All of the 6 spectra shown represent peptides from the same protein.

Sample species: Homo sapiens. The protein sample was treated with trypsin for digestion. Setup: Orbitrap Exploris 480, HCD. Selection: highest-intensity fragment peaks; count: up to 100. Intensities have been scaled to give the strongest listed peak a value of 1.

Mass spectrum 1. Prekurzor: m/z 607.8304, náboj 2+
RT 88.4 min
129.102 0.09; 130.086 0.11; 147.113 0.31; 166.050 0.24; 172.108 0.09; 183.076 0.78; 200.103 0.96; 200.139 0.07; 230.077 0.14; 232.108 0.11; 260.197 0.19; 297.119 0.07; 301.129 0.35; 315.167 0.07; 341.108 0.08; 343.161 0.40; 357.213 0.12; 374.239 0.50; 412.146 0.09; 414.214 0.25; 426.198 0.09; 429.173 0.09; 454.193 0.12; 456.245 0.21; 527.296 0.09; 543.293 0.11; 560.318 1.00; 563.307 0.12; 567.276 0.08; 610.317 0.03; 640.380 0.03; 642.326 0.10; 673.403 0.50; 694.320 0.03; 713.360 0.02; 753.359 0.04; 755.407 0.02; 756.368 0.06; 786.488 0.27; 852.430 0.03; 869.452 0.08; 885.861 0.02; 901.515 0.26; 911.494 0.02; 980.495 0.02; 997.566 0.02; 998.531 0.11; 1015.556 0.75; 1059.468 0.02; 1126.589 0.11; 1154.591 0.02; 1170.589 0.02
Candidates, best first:
1. AQNDLIWNIK [confident, 99%]
Peak assignments: 129.102 (y1-H2O), 130.086 (y1-NH3), 147.113 (y1), 172.108 (a2), 183.076 (b2-NH3), 200.103 (b2), 230.077 (internal-ND), 260.197 (y2), 297.119 (b3-NH3), 301.129 (internal-WN), 343.161 (internal-NDL), 357.213 (y3-NH3), 374.239 (y3), 412.146 (b4-NH3), 414.214 (internal-IWN), 429.173 (b4), 456.245 (internal-NDLI), 527.296 (internal-LIWN), 543.293 (y4-NH3), 560.318 (y4), 563.307 (y9-H2O 2+), 673.403 (y5), 786.488 (y6), 901.515 (y7), 998.531 (y8-NH3), 1015.556 (y8), 1126.589 (y9-NH3)

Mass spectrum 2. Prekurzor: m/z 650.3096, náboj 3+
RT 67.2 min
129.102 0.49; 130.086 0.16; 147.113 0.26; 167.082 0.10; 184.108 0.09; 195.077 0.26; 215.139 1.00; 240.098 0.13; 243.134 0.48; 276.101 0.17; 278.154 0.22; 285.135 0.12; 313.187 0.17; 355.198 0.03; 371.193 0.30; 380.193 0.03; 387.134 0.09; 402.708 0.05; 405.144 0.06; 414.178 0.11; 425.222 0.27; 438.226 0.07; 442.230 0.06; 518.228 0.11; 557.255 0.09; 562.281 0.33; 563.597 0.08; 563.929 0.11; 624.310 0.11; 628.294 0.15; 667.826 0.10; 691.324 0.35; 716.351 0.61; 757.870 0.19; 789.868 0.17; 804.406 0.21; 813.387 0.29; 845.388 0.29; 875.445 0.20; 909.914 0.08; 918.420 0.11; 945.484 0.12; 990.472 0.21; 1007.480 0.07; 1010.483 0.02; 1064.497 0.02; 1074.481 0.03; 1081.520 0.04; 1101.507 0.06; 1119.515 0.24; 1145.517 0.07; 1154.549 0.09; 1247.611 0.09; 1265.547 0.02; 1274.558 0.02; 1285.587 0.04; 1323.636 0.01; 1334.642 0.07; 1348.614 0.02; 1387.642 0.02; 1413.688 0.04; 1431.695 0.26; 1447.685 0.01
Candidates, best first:
1. LEQM(+15.99)PSKEDAIEHFMK [confident, 99%]
Peak assignments: 129.102 (y1-H2O), 130.086 (y1-NH3), 147.113 (y1), 215.139 (a2), 243.134 (b2), 276.101 (internal-QM(+15.99)), 278.154 (y2), 285.135 (internal-HF), 313.187 (internal-PSK), 371.193 (b3), 380.193 (internal-IEH), 387.134 (internal-EQM(+15.99)-H2O), 402.708 (y6 2+), 405.144 (internal-EQM(+15.99)), 414.178 (internal-EHF), 425.222 (y3), 438.226 (y7 2+), 442.230 (internal-PSKE), 518.228 (b4), 557.255 (internal-PSKED), 562.281 (y4), 624.310 (y10 2+), 628.294 (internal-PSKEDA), 667.826 (y11 2+), 691.324 (y5), 716.351 (y12 2+), 757.870 (y13-CH4SO 2+), 789.868 (y13 2+), 804.406 (y6), 813.387 (b7-NH3), 845.388 (y14-NH3 2+), 875.445 (y7), 909.914 (y15-NH3 2+), 918.420 (y15 2+), 990.472 (y8), 1010.483 (b9-CH4SO), 1074.481 (b9), 1081.520 (b10-CH4SO), 1101.507 (y9-H2O), 1119.515 (y9), 1145.517 (b10), 1247.611 (y10), 1323.636 (b12-CH4SO), 1334.642 (y11), 1387.642 (b12), 1413.688 (y12-H2O), 1431.695 (y12)

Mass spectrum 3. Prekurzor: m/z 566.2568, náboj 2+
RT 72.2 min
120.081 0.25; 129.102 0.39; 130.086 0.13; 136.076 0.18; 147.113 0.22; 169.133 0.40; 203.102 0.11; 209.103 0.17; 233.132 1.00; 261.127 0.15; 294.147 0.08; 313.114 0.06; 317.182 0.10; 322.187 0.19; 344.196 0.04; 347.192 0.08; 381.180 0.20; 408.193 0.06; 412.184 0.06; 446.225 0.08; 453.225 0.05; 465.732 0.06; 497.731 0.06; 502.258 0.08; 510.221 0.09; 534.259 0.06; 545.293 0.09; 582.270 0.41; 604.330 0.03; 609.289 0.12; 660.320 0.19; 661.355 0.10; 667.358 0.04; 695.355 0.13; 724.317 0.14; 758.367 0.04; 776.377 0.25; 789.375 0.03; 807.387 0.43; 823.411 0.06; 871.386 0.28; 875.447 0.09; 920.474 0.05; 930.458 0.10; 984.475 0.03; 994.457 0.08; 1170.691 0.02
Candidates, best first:
1. M(+15.99)IFDVESM(+15.99)K [confident, 99%]
Peak assignments: 120.081 (Imm-F), 129.102 (y1-H2O), 130.086 (y1-NH3), 147.113 (y1), 233.132 (a2), 261.127 (b2), 294.147 (y2), 317.182 (y3-CH4SO), 344.196 (b3-CH4SO), 381.180 (y3), 408.193 (b3), 446.225 (y4-CH4SO), 510.221 (y4), 534.259 (p-CH4SO 2+), 545.293 (y5-CH4SO), 609.289 (y5), 660.320 (y6-CH4SO), 724.317 (y6), 807.387 (y7-CH4SO), 871.386 (y7), 920.474 (y8-CH4SO), 984.475 (y8)

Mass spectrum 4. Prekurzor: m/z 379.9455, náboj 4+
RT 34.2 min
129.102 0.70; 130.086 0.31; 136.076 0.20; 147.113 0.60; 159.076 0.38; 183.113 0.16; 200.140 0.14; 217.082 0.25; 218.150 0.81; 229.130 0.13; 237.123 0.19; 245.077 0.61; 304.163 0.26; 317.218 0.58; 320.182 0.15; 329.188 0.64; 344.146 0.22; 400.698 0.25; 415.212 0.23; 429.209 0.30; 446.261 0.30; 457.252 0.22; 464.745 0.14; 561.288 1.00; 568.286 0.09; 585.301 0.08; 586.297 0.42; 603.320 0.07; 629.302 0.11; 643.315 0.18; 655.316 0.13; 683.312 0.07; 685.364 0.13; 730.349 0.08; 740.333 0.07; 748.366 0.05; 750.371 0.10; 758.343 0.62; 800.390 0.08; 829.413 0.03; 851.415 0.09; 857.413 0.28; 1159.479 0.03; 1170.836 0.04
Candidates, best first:
1. RKGDEVDGVDEVAK [confident, 99%]
Peak assignments: 129.102 (y1-H2O), 130.086 (y1-NH3), 147.113 (y1), 200.140 (y2-H2O), 217.082 (internal-DE-CO), 218.150 (y2), 229.130 (b4 2+), 245.077 (internal-DE), 317.218 (y3), 344.146 (internal-DEV), 400.698 (b7 2+), 429.209 (b8 2+), 446.261 (y4), 457.252 (b4), 561.288 (y5), 568.286 (b5-H2O), 586.297 (b5), 685.364 (b6), 800.390 (b7), 829.413 (a8), 857.413 (b8)

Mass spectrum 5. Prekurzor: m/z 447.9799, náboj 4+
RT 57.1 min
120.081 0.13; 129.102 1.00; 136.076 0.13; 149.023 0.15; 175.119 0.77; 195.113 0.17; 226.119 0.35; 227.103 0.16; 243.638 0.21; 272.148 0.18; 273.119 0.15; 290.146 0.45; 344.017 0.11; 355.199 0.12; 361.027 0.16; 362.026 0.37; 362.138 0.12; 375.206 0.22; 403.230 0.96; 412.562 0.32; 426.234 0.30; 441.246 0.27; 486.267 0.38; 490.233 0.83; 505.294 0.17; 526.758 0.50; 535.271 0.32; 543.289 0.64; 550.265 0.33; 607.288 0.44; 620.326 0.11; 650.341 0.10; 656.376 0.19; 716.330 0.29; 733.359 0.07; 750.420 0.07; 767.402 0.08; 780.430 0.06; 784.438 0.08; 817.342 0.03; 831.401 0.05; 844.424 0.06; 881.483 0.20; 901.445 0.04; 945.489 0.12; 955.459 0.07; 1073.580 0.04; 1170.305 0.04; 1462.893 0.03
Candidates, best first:
1. KM(+15.99)VDPEKPQLGM(+15.99)IDR [confident, 99%]
Peak assignments: 175.119 (y1), 226.119 (internal-PQ), 227.103 (internal-PE), 273.119 (y2-NH3), 290.146 (y2), 355.199 (internal-PEK), 362.138 (internal-M(+15.99)VD), 375.206 (b3), 403.230 (y3), 426.234 (b4-CH4SO), 486.267 (y4-CH4SO), 490.233 (b4), 526.758 (b9-NH3 2+), 535.271 (b9 2+), 543.289 (y5-CH4SO), 550.265 (y4), 607.288 (y5), 620.326 (b11 2+), 650.341 (y11 2+), 656.376 (y6-CH4SO), 716.330 (b6), 780.430 (b7-CH4SO), 831.401 (y7-NH3), 844.424 (b7), 881.483 (y8-CH4SO), 945.489 (y8), 1073.580 (y9)

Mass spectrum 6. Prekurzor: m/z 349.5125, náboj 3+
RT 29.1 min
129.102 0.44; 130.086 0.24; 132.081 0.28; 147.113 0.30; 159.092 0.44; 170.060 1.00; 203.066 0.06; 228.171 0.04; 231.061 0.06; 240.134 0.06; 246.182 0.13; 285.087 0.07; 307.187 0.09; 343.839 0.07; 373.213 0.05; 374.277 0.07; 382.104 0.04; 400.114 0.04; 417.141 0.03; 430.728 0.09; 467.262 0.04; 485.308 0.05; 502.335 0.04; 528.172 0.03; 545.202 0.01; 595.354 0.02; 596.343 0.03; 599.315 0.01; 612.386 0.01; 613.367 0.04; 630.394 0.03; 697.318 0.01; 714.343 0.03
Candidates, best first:
1. WDDQQKVK [confident, 99%]
Peak assignments: 129.102 (y1-H2O), 130.086 (y1-NH3), 147.113 (y1), 159.092 (Imm-W), 203.066 (internal-DD-CO), 228.171 (y2-H2O), 231.061 (internal-DD), 246.182 (y2), 307.187 (y5-NH3 2+), 343.839 (p-NH3 3+), 373.213 (y6 2+), 374.277 (y3), 417.141 (b3), 430.728 (y7 2+), 485.308 (y4-NH3), 502.335 (y4), 528.172 (b4-NH3), 545.202 (b4), 613.367 (y5-NH3), 630.394 (y5)

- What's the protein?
  Poly [ADP-ribose] polymerase 1 (PARP1, P09874).

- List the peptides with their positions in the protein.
  WDDQQKVK (79-86), KMVDPEKPQLGMIDR (142-156), RKGDEVDGVDEVAK (208-221), AQNDLIWNIK (240-249), LEQMPSKEDAIEHFMK (601-616), MIFDVESMK (675-683).

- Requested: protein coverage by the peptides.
  72 of 1014 residues, which is 7%.